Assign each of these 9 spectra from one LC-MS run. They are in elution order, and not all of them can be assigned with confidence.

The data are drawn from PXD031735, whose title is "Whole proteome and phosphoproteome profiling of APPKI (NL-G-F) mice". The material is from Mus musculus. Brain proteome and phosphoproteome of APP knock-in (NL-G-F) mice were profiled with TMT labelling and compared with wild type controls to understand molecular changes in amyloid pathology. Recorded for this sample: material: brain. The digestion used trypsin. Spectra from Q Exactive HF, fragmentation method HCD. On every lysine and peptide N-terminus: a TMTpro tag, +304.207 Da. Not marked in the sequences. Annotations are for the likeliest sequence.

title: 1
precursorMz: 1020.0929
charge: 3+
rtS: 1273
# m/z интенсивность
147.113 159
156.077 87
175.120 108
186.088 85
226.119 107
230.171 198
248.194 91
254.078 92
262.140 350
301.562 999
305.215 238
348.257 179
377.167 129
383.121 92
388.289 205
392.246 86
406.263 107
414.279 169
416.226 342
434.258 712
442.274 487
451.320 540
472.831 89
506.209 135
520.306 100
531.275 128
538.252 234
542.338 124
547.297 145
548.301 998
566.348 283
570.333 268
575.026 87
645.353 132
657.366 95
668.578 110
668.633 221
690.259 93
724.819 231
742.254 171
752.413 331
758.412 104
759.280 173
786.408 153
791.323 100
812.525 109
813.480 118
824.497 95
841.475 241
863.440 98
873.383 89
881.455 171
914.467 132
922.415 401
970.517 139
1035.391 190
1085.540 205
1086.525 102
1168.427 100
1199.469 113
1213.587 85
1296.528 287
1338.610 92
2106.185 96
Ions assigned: {"cleaved tag": 305.215, "a1+": 414.279, "b1+": 442.274, "y1+": 451.320, "a2+": 542.338, "y2+": 566.348, "b2+": 570.333, "b3+": 657.366, "y4+": 752.413, "a4+": 758.412, "b4+": 786.408, "y5-H2O+": 863.440, "y5+": 881.455, "b5+": 914.467, "y15-NH3++": 1035.391, "b7+": 1085.540, "b8+": 1213.587}
Match: HQSEQGNQGQES(+79.97)DS(+79.97)EAEGEDK via the M+1 peak (secure)

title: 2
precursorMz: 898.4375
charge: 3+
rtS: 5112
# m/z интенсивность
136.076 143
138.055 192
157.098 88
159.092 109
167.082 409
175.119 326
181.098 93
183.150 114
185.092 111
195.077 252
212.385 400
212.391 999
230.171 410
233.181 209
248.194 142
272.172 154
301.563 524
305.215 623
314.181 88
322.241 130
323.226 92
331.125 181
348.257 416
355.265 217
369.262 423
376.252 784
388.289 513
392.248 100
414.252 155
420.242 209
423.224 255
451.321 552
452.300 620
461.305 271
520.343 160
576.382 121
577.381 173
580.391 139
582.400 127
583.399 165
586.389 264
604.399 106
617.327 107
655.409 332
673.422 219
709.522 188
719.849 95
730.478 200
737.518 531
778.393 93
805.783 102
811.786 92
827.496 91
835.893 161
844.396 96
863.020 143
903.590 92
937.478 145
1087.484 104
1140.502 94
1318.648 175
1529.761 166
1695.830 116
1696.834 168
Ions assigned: none made
Match: no peptide assigned

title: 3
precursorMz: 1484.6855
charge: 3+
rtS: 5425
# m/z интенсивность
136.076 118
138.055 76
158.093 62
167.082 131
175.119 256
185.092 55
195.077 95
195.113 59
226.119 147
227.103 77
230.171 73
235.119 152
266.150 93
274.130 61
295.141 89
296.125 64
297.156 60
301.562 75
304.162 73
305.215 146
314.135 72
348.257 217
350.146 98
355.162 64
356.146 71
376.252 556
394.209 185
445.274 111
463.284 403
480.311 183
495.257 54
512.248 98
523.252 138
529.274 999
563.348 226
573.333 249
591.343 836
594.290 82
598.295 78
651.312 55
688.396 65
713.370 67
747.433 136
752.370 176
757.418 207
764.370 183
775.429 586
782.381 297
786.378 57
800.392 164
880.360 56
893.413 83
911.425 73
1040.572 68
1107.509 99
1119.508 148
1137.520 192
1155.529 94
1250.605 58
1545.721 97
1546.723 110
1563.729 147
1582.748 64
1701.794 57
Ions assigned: {"immonium Y": 136.076, "y1-NH3+": 158.093, "PS-H2O internal": 167.082, "y1+": 175.119, "PS internal": 185.092, "PP internal": 195.113, "QP internal": 226.119, "PE internal": 227.103, "HP internal": 235.119, "PPA internal": 266.150, "TPD-H2O internal": 296.125, "PAQ internal": 297.156, "y2+": 304.162, "cleaved tag": 305.215, "TPD internal": 314.135, "a1+": 348.257, "PDH internal": 350.146, "PQE internal": 355.162, "PEE internal": 356.146, "b1+": 376.252, "PPAQ internal": 394.209, "b2-H2O+": 445.274, "b2+": 463.284, "y4-NH3+": 512.248, "PPAQE internal": 523.252, "y4+": 529.274, "a3+": 563.348, "b3-H2O+": 573.333, "b3+": 591.343, "PPAQEA internal": 594.290, "y5-H3PO4+": 598.295, "b4+": 688.396, "a5+": 747.433, "b5-H2O+": 757.418, "b5+": 775.429, "y7-H3PO4+": 782.381, "y7+": 880.360, "y8-H3PO4+": 911.425, "b8+": 1040.572, "y10-H3PO4+": 1137.520, "y11-H3PO4+": 1250.605, "y14-H3PO4+": 1563.729}
Match: ASQPSPPAQEAGYSTLAQSYTPDHPSELPEEPSS(+79.97)PQER via the M+2 peak (probable)

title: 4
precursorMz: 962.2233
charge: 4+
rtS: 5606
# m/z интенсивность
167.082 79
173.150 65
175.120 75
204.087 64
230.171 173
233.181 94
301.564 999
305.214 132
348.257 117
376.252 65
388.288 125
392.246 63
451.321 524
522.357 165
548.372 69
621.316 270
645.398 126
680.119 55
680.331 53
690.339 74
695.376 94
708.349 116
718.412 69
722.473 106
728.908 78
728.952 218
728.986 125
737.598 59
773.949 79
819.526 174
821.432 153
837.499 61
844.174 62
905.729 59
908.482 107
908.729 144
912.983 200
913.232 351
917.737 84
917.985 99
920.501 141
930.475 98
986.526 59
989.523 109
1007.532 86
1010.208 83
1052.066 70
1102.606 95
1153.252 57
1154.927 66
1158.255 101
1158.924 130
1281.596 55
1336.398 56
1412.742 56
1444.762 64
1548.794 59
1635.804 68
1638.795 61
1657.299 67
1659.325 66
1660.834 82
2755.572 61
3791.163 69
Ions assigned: {"cleaved tag": 305.214, "y1+": 451.321, "y2+": 522.357, "b3+": 621.316, "y9++": 645.398, "b4-H2O+": 690.339, "b4+": 708.349, "y4+": 722.473, "y11++": 773.949, "y5+": 819.526, "b5+": 821.432, "b6+": 920.501, "b15-H3PO4++": 930.475, "b7-H2O+": 989.523, "b7+": 1007.532, "b8-H2O+": 1102.606}
Match: NSDSIVSLPQSDRSS(+79.97)SSS(+79.97)QESLNRPLSAK via the M+1 peak (outside chance) / NSDSIVSLPQSDRS(+79.97)SSSS(+79.97)QESLNRPLSAK via the M+1 peak (outside chance) / NSDSIVSLPQS(+79.97)DRSSSSS(+79.97)QESLNRPLSAK via the M+1 peak (outside chance) / NSDSIVSLPQSDRSS(+79.97)S(+79.97)SSQESLNRPLSAK via the M+1 peak (outside chance)
These differ only in where the modification sits.

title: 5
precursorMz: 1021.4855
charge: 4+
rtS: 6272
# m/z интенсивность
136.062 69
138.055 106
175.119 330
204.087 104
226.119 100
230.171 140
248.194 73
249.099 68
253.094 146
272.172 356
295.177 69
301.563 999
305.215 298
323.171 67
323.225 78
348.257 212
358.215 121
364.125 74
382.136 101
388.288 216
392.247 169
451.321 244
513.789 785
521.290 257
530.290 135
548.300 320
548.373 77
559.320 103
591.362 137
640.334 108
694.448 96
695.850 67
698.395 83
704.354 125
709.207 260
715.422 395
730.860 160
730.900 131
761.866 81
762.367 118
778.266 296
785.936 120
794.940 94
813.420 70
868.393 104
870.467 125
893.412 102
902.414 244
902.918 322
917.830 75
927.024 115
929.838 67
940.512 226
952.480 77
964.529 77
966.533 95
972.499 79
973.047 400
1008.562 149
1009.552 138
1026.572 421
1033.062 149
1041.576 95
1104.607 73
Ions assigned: {"y1+": 175.119, "y2+": 272.172, "cleaved tag": 305.215, "y6++": 358.215, "DEH-H2O internal": 364.125, "DEH internal": 382.136, "b1+": 392.247, "y9++": 513.789, "b3-H3PO4+": 548.300, "y6-NH3+": 698.395, "y12++": 704.354, "y6+": 715.422, "y13++": 761.866, "y13++ isotope": 762.367, "b9-H3PO4++": 794.940, "y7-NH3+": 813.420, "y16-H3PO4++": 902.414, "y16-H3PO4++ isotope": 902.918, "y9-H2O+": 1008.562, "y9-NH3+": 1009.552, "y9+": 1026.572, "b14-H3PO4++": 1041.576}
Match: SSS(+79.97)PTSHWKPLAPDPS(+79.97)DDEHDPVDSISRPR via the M+2 peak (uncertain) / SS(+79.97)SPTSHWKPLAPDPS(+79.97)DDEHDPVDSISRPR via the M+2 peak (outside chance)
These differ only in where the modification sits.

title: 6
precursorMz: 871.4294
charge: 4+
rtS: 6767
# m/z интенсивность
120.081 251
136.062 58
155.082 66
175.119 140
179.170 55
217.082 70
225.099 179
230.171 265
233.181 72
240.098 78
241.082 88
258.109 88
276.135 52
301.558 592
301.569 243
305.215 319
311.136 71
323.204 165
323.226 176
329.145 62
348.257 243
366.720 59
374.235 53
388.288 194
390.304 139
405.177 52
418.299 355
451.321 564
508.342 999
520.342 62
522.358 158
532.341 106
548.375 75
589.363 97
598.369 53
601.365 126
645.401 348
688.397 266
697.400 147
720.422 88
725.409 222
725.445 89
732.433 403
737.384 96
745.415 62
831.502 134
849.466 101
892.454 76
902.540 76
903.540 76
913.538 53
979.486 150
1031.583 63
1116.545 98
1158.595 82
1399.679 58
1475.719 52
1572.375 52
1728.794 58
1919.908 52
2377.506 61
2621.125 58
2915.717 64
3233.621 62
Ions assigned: {"immonium F": 120.081, "PG internal": 155.082, "SE internal": 217.082, "SH internal": 225.099, "QE-H2O internal": 240.098, "QE internal": 258.109, "FQ internal": 276.135, "cleaved tag": 305.215, "QEA-H2O internal": 311.136, "y3++": 323.204, "QEA internal": 329.145, "y4++": 366.720, "a1+": 390.304, "FQE internal": 405.177, "b1+": 418.299, "y1+": 451.321, "y2+": 508.342, "b2+": 532.341, "b6-H3PO4++": 589.363, "b3-H3PO4+": 601.365, "y3+": 645.401, "b4-H3PO4+": 688.397, "y4+": 732.433, "b8-H3PO4++": 737.384, "b5-H3PO4+": 745.415, "y5+": 831.502, "y6+": 902.540, "y6+ isotope": 903.540, "y7+": 1031.583}
Match: INS(+79.97)SGKES(+79.97)PGSSEFFQEAVSHGK via the M+1 peak (uncertain) / INSSGKES(+79.97)PGSS(+79.97)EFFQEAVSHGK via the M+1 peak (outside chance) / INSSGKES(+79.97)PGS(+79.97)SEFFQEAVSHGK via the M+1 peak (outside chance) / INS(+79.97)SGKESPGS(+79.97)SEFFQEAVSHGK via the M+1 peak (outside chance)
These differ only in where the modification sits.

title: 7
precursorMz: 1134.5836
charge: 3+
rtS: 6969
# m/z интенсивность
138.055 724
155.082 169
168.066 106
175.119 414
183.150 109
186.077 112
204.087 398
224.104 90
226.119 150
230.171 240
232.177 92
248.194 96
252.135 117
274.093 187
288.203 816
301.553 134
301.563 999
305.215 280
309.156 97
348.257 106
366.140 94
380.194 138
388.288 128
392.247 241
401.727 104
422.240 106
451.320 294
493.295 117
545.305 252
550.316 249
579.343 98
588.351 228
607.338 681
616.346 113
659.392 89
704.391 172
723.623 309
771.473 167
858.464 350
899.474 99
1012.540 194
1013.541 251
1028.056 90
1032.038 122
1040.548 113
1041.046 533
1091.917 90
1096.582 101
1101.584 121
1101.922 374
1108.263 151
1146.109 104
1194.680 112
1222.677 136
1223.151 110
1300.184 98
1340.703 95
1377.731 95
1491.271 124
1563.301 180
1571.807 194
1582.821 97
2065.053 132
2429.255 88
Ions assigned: {"y1+": 175.119, "GPP internal": 252.135, "y2+": 288.203, "cleaved tag": 305.215, "GGPP internal": 309.156, "PGPQ internal": 380.194, "b1+": 392.247, "b2+": 493.295, "y5+": 545.305, "b3+": 550.316, "a4+": 579.343, "b4+": 607.338, "b5+": 704.391, "y7+": 771.473, "b7+": 858.464, "b9+": 1012.540, "b9+ isotope": 1013.541, "y21-H3PO4++": 1040.548, "y21-H3PO4++ isotope": 1041.046, "a11+": 1194.680, "b11+": 1222.677}
Match: STGGPPGPGPLPGPQGLSSSSGS(+79.97)RELLGAELR via the M+2 peak (outside chance) / STGGPPGPGPLPGPQGLS(+79.97)SSSGSRELLGAELR via the M+2 peak (outside chance) / STGGPPGPGPLPGPQGLSSS(+79.97)SGSRELLGAELR via the M+2 peak (outside chance) / STGGPPGPGPLPGPQGLSS(+79.97)SSGSRELLGAELR via the M+2 peak (outside chance)
These differ only in where the modification sits.

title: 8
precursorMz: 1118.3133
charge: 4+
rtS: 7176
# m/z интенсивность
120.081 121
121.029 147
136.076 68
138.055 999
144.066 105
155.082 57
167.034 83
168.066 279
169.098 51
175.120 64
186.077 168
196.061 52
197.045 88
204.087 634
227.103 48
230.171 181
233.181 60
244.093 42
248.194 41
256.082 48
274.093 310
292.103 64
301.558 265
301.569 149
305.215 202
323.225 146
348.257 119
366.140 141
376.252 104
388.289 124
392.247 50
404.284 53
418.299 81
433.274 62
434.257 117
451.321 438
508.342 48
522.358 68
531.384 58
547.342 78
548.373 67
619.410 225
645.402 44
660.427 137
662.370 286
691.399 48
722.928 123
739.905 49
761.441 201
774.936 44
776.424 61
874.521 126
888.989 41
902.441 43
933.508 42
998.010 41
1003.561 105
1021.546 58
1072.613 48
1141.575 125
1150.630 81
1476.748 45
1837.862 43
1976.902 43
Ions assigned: {"immonium F": 120.081, "cleaved tag": 305.215, "b1+": 434.257, "y1+": 451.321, "y2+": 522.358, "b2+": 547.342, "y3+": 619.410, "b3+": 662.370, "y11-H3PO4++": 691.399, "b4+": 761.441, "b5+": 874.521, "b6+": 1003.561, "b7+": 1150.630, "b11-H2O+": 1476.748}
Match: EIDVLEFGESAPAASKENSAAPS(+79.97)PGRPQSAS(+79.97)PAK via the M+2 peak (uncertain) / EIDVLEFGES(+79.97)APAASKENSAAPSPGRPQSAS(+79.97)PAK via the M+2 peak (outside chance) / EIDVLEFGESAPAASKENSAAPS(+79.97)PGRPQS(+79.97)ASPAK via the M+2 peak (outside chance) / EIDVLEFGESAPAASKENS(+79.97)AAPSPGRPQSAS(+79.97)PAK via the M+2 peak (outside chance)
These differ only in where the modification sits.

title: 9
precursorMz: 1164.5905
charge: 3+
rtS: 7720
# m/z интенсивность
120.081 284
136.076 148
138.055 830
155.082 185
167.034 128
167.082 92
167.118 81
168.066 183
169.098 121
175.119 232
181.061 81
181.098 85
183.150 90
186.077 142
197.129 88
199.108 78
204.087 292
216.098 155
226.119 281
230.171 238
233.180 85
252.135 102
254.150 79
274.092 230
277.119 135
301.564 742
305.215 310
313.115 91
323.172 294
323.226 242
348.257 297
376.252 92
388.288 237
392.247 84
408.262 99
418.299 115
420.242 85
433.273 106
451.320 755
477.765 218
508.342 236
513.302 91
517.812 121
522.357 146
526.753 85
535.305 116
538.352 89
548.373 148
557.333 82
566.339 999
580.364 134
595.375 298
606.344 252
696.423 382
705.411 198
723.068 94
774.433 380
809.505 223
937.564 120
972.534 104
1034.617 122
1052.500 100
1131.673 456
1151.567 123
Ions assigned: {"immonium F": 120.081, "PG internal": 155.082, "PT-H2O internal": 181.098, "PT internal": 199.108, "SQ internal": 216.098, "PGA internal": 226.119, "PPG internal": 252.135, "FE internal": 277.119, "cleaved tag": 305.215, "PPGA internal": 323.172, "y1+": 451.320, "y2+": 508.342, "y8++": 517.812, "b2+": 535.305, "y9-H2O++": 557.333, "y9++": 566.339, "y3+": 595.375, "b3+": 606.344, "y4+": 696.423, "b4+": 705.411, "b5-H3PO4+": 774.433, "y5+": 809.505, "y7+": 937.564, "b7-H3PO4+": 972.534, "y8+": 1034.617, "b7-H2O+": 1052.500, "y9+": 1131.673, "b8-H2O+": 1151.567}
Match: TEAVS(+79.97)PTVSQLSAVFENSEPPGALTSGK (probable)